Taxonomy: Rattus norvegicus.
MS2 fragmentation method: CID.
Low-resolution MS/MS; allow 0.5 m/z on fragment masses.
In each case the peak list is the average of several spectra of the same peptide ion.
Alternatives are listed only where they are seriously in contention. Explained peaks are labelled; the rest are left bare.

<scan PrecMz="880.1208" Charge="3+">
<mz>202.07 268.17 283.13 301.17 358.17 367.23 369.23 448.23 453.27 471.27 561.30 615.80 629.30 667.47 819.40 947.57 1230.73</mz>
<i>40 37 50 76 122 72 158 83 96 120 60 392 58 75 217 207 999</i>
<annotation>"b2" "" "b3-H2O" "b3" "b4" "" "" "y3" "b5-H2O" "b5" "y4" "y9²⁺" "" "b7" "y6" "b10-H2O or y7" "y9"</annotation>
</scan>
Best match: NSVGLPVAVQC[Carbamidomethyl]VALPWQEELC[Carbamidomethyl]LR
Match probability: 0.90
Lower-ranked matches: none in contention
PTMs: carbamidomethylation on C11 and carbamidomethylation on C21; Explained intensity: 89%; Bond coverage: 9 of 22; From protein: Fatty-acid amide hydrolase 1 (Faah, P97612); Residues: 541-563; Species: Rattus norvegicus; Order not fixed by the main ion series: N1-S2, P6-V7, A8-L14, P15-Q17, C21-R23